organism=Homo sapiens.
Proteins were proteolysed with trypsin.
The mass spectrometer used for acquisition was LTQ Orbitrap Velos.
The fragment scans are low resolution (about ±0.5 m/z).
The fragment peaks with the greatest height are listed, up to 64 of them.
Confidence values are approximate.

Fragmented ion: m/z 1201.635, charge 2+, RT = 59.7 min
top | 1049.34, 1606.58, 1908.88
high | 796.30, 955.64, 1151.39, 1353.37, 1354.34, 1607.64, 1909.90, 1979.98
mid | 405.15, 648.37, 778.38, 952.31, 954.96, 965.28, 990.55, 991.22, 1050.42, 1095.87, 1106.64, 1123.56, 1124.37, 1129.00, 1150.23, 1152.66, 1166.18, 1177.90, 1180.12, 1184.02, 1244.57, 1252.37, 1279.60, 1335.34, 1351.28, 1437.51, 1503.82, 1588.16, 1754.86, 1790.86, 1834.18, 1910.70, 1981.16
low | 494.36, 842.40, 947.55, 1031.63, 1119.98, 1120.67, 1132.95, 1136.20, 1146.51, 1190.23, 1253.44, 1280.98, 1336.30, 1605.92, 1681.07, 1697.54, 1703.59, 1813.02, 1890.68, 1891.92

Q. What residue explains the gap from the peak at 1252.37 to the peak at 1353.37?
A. Gap 101.00: threonine (T), residue mass 101.05.

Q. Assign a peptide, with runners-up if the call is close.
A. HWVAPGGPYSAETPGVPSPIAALK - confident

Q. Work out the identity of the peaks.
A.
mz,ion
405.15,b(3)-18
494.36,b(4)
648.37,b(6)
778.38,y(8)-18
796.30,y(8)
947.55,b(9)-18
952.31,y(10)
954.96,y(20)^2+
965.28,b(9)
990.55,y(21)^2+
1049.34,y(11)
1050.42,y(11) isotope
1123.56,b(11)
1124.37,b(11) isotope
1132.95,y(23)^2+
1252.37,b(12)
1253.44,b(12) isotope
1279.60,y(13)
1335.34,b(13)-18
1336.30,b(13)-18 isotope
1353.37,b(13)
1354.34,b(13) isotope
1437.51,y(15)
1606.58,b(16)
1607.64,b(16) isotope
1697.54,y(17)
1703.59,b(17)
1754.86,y(18)
1790.86,b(18)
1908.88,y(20)
1909.90,y(20) isotope
1979.98,y(21)
1981.16,y(21) isotope

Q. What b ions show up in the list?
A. b4, b6, b9, b11, b12, b13, b16, b17 and b18.

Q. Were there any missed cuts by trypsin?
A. Missed sites: 0.

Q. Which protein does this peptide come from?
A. Interferon regulatory factor 2-binding protein 1 (IRF2BP1, Q8IU81), residues 404 to 427.